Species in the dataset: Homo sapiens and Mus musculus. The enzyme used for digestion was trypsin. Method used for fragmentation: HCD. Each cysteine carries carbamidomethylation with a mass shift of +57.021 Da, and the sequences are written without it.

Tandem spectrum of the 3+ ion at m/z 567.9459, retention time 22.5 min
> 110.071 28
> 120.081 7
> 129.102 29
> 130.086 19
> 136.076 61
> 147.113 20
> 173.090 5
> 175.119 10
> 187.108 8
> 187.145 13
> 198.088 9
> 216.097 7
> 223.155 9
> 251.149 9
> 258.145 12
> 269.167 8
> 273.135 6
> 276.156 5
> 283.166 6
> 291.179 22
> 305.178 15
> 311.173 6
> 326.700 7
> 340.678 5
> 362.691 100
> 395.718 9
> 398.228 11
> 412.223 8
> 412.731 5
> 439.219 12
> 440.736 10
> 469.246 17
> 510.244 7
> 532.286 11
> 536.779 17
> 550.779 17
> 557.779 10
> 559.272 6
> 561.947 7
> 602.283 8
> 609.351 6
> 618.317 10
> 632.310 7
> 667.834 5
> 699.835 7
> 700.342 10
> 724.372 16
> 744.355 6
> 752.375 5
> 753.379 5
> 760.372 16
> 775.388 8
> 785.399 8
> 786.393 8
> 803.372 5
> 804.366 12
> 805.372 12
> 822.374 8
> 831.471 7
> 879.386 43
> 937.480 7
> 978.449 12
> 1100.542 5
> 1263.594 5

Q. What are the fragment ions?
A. 110.071 -> imm(H) | 129.102 -> y1-H2O | 130.086 -> y1-NH3 | 136.076 -> imm(Y) | 147.113 -> y1 | 187.145 -> a2 | 258.145 -> y2-H2O | 276.156 -> y2 | 305.178 -> b5 2+ | 362.691 -> b6 2+ | 412.223 -> b7 2+ | 439.219 -> y3 | 440.736 -> b8 2+ | 469.246 -> b9 2+ | 510.244 -> int(RTHD) | 550.779 -> b10 2+ | 561.947 -> precursor-H2O 3+ | 602.283 -> y4 | 609.351 -> b5 | 632.310 -> b11 2+ | 724.372 -> b6 | 744.355 -> y12 2+ | 804.366 -> y6-H2O | 805.372 -> y6-H2O M+1 | 822.374 -> y6 | 879.386 -> y7 | 937.480 -> b9 | 978.449 -> y8 | 1100.542 -> b10 | 1263.594 -> b11

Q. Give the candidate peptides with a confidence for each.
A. TIRTHDVGGYYYEK
Match confidence: secure
Alternative assignments: -

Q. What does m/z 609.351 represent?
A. m/z 609.351: b5, the first 5 residues (TIRTH), charge 1+.

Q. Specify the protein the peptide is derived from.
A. Microtubule-associated protein 1B (Map1b, P14873, Mus musculus), residues 1891 to 1904.

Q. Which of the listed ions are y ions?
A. y1, y2, y3, y4, y6, y7, y8 and y12.

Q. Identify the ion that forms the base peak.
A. m/z 362.691 = b6 2+; the first 6 residues (TIRTHD), charge 2+.